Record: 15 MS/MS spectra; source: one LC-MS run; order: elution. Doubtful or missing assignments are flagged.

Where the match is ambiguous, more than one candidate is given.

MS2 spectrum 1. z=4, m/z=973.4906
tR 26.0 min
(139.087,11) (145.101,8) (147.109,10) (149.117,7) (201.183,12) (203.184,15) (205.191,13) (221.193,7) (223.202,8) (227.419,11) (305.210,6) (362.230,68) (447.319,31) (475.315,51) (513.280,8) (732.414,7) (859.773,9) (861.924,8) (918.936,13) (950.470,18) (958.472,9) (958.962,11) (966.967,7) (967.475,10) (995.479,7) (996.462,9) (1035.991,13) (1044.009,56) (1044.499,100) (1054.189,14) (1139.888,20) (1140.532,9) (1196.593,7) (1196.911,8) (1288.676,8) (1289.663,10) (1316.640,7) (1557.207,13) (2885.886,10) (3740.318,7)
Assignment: [+304.2054]-GIP[+15.9949]GSP[+15.9949]GGPGSDGK[+304.2054]PGPP[+15.9949]GSQGETGRP[+15.9949]GP[+15.9949]PGSPGPR [15%]; alternatively [+304.2054]-GIP[+15.9949]GSP[+15.9949]GGPGSDGK[+304.2054]PGP[+15.9949]PGSQGETGRP[+15.9949]GPP[+15.9949]GSPGPR [15%]
Positional isomers that this scan does not fully resolve.
Matched peaks under the best match: b1 = 362.230; y22²⁺ = 1044.009; b2 = 475.315; a2 = 447.319; y10 = 950.470; y20²⁺ isotope = 967.475; y20-NH3²⁺ = 958.472; y24²⁺ = 1288.676; y5 = 513.280; y18²⁺ = 861.924; y21²⁺ = 995.479; y20²⁺ = 966.967; b5 = 732.414

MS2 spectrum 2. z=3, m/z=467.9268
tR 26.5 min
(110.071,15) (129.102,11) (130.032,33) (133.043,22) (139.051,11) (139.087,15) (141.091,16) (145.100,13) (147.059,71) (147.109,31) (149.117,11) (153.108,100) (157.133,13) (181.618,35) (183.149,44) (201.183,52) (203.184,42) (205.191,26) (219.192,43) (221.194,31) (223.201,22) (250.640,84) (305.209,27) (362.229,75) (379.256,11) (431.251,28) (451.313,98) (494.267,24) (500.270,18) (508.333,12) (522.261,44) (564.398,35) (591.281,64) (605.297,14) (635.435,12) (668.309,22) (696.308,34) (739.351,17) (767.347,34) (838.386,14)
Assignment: [+304.2054]-GC[+71.0371]C[+57.0215]AALK[+304.2054] [90%]
Backbone bonds with an ion: 5 of 6
Residues whose order the peaks leave open: C2-C3
Matched peaks: y1 = 451.313; b1 = 362.229; y2 = 564.398; b4 = 767.347; b3 = 696.308; cleaved tag = 305.209; imm(C(cam)) = 133.043; a3 = 668.309; a4 = 739.351; b5 = 838.386; y3 = 635.435

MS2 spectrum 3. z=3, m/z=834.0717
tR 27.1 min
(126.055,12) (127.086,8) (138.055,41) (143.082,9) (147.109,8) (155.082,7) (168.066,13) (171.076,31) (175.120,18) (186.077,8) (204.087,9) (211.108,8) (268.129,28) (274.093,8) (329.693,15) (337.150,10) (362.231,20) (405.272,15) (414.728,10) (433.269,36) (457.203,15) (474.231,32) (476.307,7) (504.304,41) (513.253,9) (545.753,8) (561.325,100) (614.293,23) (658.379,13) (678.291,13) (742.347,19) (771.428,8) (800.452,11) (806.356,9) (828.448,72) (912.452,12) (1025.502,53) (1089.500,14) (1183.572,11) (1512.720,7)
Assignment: [+304.2054]-GAAGPP[+15.9949]GPP[+15.9949]GSAGTP[+15.9949]GLQGM[+15.9949]P[+15.9949]GER [70%]
Matched peaks: b4 = 561.325; b7 = 828.448; y10-CH4SO = 1025.502; b3 = 504.304; b2 = 433.269; y4 = 474.231; internal P[+15.9949]G = 171.076; internal GPP[+15.9949] = 268.129; b1 = 362.231; y7-CH4SO = 742.347; y1 = 175.120; a2 = 405.272; y4-NH3 = 457.203; y10 = 1089.500; y6 = 678.291; b5 = 658.379; y9-CH4SO = 912.452; a7 = 800.452; y12-CH4SO = 1183.572; internal AA = 143.082; y7 = 806.356; internal PP[+15.9949] = 211.108; internal GP-CO = 127.086; b6 = 771.428; internal GP = 155.082; a3 = 476.307

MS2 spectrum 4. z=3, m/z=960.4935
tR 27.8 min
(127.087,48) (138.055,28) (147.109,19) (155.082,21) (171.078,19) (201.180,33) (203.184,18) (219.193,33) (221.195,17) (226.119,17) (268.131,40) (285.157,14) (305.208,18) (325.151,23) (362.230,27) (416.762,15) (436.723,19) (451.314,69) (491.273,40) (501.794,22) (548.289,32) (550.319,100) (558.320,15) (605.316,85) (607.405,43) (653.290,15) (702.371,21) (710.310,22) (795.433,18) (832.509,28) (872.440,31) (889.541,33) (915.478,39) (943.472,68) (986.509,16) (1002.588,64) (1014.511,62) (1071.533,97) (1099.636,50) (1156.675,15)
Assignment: [+304.2054]-GEGGPP[+15.9949]GAAGP[+15.9949]P[+15.9949]GGSGPAGPP[+15.9949]GPQGVK[+304.2054] [35%]; alternatively [+304.2054]-GEGGPP[+15.9949]GAAGPP[+15.9949]GGSGP[+15.9949]AGPP[+15.9949]GPQGVK[+304.2054] [35%]
Positional isomers that this scan does not fully resolve.
Matched peaks under the best match: y8²⁺ = 550.319; b10 = 1071.533; b4 = 605.316; y1 = 451.314; b8 = 943.472; y7 = 1002.588; b9 = 1014.511; y8 = 1099.636; internal GP-CO = 127.087; y3 = 607.405; b2 = 491.273; a8 = 915.478; y6 = 889.541; b3 = 548.289; b7 = 872.440; y5 = 832.509; b1 = 362.230; internal GGPP[+15.9949] = 325.151; y7²⁺ = 501.794; b5 = 702.371; internal GP = 155.082; internal PQ = 226.119; a9 = 986.509; y9 = 1156.675; y5²⁺ = 416.762; internal QGV = 285.157

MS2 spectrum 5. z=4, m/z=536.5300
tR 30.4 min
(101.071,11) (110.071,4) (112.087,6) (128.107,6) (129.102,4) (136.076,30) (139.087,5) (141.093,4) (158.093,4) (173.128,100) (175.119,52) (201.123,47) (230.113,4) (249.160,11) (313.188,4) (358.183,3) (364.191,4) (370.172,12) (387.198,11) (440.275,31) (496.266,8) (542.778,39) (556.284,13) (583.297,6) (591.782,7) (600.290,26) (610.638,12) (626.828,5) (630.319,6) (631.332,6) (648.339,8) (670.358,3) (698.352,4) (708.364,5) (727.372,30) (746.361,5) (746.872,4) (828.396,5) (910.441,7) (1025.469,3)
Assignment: [+304.2054]-TVIYYN[+0.9840]SNRPSGVPDR [85%]
Backbone bonds with an ion: 6 of 15
Protein: Ig-like domain-containing protein (A0A452E9L8)
Residues whose order the peaks leave open: T1-Y5, S7-R9, S11-V13, P14-D15
Matched peaks: y1 = 175.119; y10²⁺ = 542.778; imm(Y) = 136.076; y7 = 727.372; y11²⁺ = 600.290; y3-NH3 = 370.172; y3 = 387.198; y11-NH3²⁺ = 591.782; imm(R-NH3) = 112.087; y6 = 630.319; y1-NH3 = 158.093; y7²⁺ = 364.191; internal SNR = 358.183

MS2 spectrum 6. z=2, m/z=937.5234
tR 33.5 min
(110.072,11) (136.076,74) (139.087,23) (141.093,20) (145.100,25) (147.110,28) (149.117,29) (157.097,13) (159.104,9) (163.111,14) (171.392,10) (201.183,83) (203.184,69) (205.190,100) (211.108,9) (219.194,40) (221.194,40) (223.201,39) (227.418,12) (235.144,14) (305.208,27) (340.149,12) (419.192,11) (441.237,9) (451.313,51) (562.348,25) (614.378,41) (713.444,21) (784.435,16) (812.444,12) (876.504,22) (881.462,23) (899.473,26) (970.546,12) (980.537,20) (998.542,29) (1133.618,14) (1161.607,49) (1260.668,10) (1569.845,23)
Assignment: K[+304.2054]ESYSVYVYK[+304.2054] [60%]; alternatively [+304.2054]-KESYSVYVYK[+304.2054] [35%]
Positional isomers that this scan does not fully resolve.
Matched peaks under the best match: imm(Y) = 136.076; y1 = 451.313; b7 = 1161.607; y2 = 614.378; b6 = 998.542; cleaved tag = 305.208; b5 = 899.473; b2 = 562.348; b5-H2O = 881.462; y4 = 876.504; y3 = 713.444; b6-H2O = 980.537; a6 = 970.546; b4 = 812.444; b8 = 1260.668; b5-H2O²⁺ = 441.237

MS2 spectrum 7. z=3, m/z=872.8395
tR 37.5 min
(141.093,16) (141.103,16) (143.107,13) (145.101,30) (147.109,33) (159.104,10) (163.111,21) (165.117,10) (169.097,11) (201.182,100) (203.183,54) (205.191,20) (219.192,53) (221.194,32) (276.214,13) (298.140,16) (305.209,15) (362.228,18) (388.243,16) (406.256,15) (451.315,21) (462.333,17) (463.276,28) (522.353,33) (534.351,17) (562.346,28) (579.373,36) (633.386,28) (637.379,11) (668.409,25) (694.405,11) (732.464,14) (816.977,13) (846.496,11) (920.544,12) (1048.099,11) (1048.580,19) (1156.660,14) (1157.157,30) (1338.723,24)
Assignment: [+304.2054]-TGVAVNK[+304.2054]PAE[+57.0215]FTVDAK[+304.2054] [70%]
Matched peaks: y2 = 522.353; b2 = 463.276; b4 = 633.386; b3 = 562.346; y9 = 1338.723; y1 = 451.315; a3 = 534.351; b1 = 406.256; cleaved tag = 305.209; b5 = 732.464; b10²⁺ = 816.977; b6 = 846.496; b14²⁺ = 1048.099; y3 = 637.379

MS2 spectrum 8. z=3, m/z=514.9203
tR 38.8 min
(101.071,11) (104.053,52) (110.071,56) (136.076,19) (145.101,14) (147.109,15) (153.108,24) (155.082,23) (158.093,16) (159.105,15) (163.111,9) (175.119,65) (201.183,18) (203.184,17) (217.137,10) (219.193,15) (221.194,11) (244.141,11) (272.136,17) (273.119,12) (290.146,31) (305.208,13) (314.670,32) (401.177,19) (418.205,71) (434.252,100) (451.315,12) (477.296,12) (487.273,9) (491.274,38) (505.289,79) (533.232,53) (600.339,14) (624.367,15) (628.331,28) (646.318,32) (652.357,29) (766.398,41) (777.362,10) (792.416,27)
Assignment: [+304.2054]-EAFNMIDQN[+0.9840]R [98%]
Backbone bonds with an ion: 9 of 9
Residues whose order the peaks leave open: none
Matched peaks: b1 = 434.252; b2 = 505.289; y3 = 418.205; y1 = 175.119; y4 = 533.232; imm(M) = 104.053; b4 = 766.398; y5 = 646.318; y2 = 290.146; b3 = 652.357; y3-NH3 = 401.177; y2-H2O = 272.136; y1-NH3 = 158.093; a3 = 624.367; y2-NH3 = 273.119; a2 = 477.296; imm(Q) = 101.071; y6 = 777.362; b2-H2O = 487.273

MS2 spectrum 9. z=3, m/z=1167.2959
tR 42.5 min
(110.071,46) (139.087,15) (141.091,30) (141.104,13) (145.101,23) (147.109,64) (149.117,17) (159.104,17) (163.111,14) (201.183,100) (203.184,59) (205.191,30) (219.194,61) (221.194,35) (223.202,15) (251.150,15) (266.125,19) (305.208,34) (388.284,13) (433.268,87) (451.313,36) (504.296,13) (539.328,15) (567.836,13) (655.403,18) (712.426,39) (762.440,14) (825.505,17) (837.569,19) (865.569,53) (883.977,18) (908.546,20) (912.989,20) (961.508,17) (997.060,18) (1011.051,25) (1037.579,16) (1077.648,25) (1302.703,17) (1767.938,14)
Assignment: [+304.2054]-QK[+304.2054]PDGIFQ[+0.9840]EDGPVIHQEM[+15.9949]IGGFK[+304.2054] [50%]; alternatively [+304.2054]-QK[+304.2054]PDGIFQEDGPVIHQEM[+15.9949]IGGFK[+304.2054] as its M+1 isotope [40%]
The extra dalton could be deamidation or an isotope peak.
Matched peaks under the best match: b1 = 433.268; b2 = 865.569; imm(H) = 110.071; y4 = 712.426; y1 = 451.313; b4 = 1077.648; b13²⁺ = 1011.051; b11²⁺ = 912.989; y6-CH4SO = 908.546; internal HQ = 266.125; a2 = 837.569; y3 = 655.403; y9-CH4SO = 1302.703; y5 = 825.505; b12²⁺ = 961.508; internal IH = 251.150; b4²⁺ = 539.328; b8²⁺ = 762.440; b10 = 1767.938; b5²⁺ = 567.836

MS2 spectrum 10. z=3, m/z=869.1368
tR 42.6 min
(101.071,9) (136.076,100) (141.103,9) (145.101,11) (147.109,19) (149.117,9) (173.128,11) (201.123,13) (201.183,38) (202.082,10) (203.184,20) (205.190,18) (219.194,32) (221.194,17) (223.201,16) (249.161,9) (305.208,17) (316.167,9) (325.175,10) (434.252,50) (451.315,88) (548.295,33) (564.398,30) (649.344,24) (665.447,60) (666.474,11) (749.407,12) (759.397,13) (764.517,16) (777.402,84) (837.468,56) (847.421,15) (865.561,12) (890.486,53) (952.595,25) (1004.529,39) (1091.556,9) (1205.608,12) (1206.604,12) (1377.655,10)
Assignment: [+304.2054]-ENTQLNSNN[+0.9840]GYLSTVTIK[+304.2054] [75%]; alternatively [+304.2054]-ENTQLNSNNGYLSTVTIK[+304.2054] as its M+1 isotope [15%]; alternatively [+304.2054]-ENTQLNSN[+0.9840]NGYLSTVTIK[+304.2054] [10%]
Matched peaks under the best match: imm(Y) = 136.076; y1 = 451.315; b4 = 777.402; y3 = 665.447; b5 = 890.486; b1 = 434.252; b6 = 1004.529; b2 = 548.295; y2 = 564.398; y6 = 952.595; b3 = 649.344; y4 = 764.517; b4-H2O = 759.397; internal LS = 201.123; b8 isotope = 1206.604; y5 = 865.561; b8 = 1205.608; y11-NH3²⁺ = 749.407; internal LS-CO = 173.128; b10 = 1377.655; internal NS = 202.082; b7 = 1091.556; imm(Q) = 101.071

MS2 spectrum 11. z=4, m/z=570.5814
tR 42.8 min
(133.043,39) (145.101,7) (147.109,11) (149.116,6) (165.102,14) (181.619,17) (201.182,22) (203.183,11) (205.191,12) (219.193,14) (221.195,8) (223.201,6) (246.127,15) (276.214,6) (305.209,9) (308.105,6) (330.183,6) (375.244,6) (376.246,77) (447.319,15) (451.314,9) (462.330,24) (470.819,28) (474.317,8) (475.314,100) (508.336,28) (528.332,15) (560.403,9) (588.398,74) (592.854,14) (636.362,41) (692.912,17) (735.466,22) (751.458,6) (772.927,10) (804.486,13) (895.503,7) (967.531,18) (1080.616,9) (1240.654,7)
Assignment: [+304.2054]-AVLFC[+57.0215]LSED[+57.0215]K[+304.2054]K[+304.2054] [70%]
Matched peaks: b2 = 475.314; b1 = 376.246; b3 = 588.398; imm(C(cam)) = 133.043; b4 = 735.466; y6²⁺ = 692.912; y3²⁺ = 528.332; a2 = 447.319; y4²⁺ = 592.854; y7²⁺ = 772.927; y1 = 451.314; cleaved tag = 305.209; a3 = 560.403; b5 = 895.503; internal FC[+57.0215] = 308.105

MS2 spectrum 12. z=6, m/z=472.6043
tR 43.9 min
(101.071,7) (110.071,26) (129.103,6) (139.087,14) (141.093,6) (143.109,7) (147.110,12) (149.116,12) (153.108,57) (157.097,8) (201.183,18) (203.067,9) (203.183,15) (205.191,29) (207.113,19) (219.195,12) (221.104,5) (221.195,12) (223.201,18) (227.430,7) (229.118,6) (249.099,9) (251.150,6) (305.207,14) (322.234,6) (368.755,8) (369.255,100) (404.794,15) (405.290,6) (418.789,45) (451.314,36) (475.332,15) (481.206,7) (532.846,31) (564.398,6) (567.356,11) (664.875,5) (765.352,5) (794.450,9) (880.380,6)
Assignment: [+304.2054]-K[+304.2054]VLDSFSN[+0.9840]GVQHLDDLK[+304.2054] as its M+2 isotope [85%]
Backbone bonds with an ion: 8 of 16
Protein: Hemoglobin subunit beta-C (HBBC, P02078)
Residues whose order the peaks leave open: S5-N8, G9-L13
Matched peaks: b1²⁺ = 369.255; b2²⁺ = 418.789; y1 = 451.314; b4²⁺ = 532.846; imm(H) = 110.071; b3²⁺ = 475.332; cleaved tag = 305.207; b5-H2O²⁺ = 567.356; y4 = 794.450; internal DS = 203.067; internal GV = 157.097; imm(Q) = 101.071; internal GV-CO = 129.103; internal HL = 251.150; y2 = 564.398; internal LD = 229.118; y9²⁺ = 664.875

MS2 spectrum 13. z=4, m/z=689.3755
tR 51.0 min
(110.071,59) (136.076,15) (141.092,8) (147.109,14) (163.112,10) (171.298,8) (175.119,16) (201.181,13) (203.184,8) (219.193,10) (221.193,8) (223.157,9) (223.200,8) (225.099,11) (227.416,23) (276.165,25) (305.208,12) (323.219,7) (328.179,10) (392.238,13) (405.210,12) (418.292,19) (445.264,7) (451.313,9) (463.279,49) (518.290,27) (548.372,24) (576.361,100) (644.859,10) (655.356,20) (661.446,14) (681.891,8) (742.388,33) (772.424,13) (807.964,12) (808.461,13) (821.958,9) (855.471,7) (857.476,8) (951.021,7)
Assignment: [+304.2054]-LTLYD[+57.0215]IAHTPGVAADLSHIETR [30%]; alternatively [+304.2054]-LTLYDIAH[+57.0215]TPGVAADLSHIETR [25%]
Positional isomers that this scan does not fully resolve.
Matched peaks under the best match: imm(H) = 110.071; y6 = 742.388; y4 = 518.290; y2 = 276.165; y5 = 655.356; b1 = 418.292; y1 = 175.119; imm(Y) = 136.076; b11²⁺ = 772.424; y3 = 405.210; internal SH = 225.099; b8²⁺ = 644.859; y5²⁺ = 328.179; b12²⁺ = 821.958; b13²⁺ = 857.476; y7 = 855.471

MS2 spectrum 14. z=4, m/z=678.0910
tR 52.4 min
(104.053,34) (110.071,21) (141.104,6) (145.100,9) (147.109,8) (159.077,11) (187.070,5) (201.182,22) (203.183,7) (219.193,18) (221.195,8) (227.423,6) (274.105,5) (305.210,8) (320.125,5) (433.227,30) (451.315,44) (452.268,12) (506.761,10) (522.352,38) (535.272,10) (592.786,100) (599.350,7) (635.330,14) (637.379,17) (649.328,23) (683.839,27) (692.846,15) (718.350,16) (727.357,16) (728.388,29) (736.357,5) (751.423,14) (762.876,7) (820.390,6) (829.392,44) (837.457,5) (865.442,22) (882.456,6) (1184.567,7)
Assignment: [+304.2054]-FFEHFGDLSSADAVMNN[+0.9840]AK[+304.2054] [98%]
Backbone bonds with an ion: 15 of 18
Residues whose order the peaks leave open: F1-F2, A11-D12, A13-V14
Matched peaks: b7²⁺ = 592.786; b12²⁺ = 829.392; y1 = 451.315; y2 = 522.352; imm(M) = 104.053; b4²⁺ = 433.227; b3 = 728.388; b9-H2O²⁺ = 683.839; b8²⁺ = 649.328; b4 = 865.442; imm(H) = 110.071; y3 = 637.379; b10-H2O²⁺ = 727.357; b9²⁺ = 692.846; y4 = 751.423; internal SA = 159.077; b6²⁺ = 535.272; b5²⁺ = 506.761; cleaved tag = 305.210; b7 = 1184.567; b2 = 599.350; b11-H2O²⁺ = 762.876; y5 = 882.456; b12-H2O²⁺ = 820.390; b10²⁺ = 736.357; internal FGD = 320.125; internal SAD = 274.105; internal AD = 187.070; a4 = 837.457

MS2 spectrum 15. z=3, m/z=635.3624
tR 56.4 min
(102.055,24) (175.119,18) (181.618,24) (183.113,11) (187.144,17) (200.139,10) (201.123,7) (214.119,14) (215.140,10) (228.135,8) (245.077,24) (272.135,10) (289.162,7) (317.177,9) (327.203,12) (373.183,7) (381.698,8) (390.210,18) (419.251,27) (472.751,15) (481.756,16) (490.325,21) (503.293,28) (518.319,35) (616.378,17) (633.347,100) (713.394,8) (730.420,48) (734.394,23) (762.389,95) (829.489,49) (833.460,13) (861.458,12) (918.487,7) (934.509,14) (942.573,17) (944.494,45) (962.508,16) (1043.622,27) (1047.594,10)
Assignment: unknown

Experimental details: This one is from Capra hircus. Experimental condition: strain: Anhui white goat; material: ovary; itraq mix: prepubertal and pubertal ovaries. The proteins were cleaved with trypsin. Mass spectrometer used: Q Exactive HF.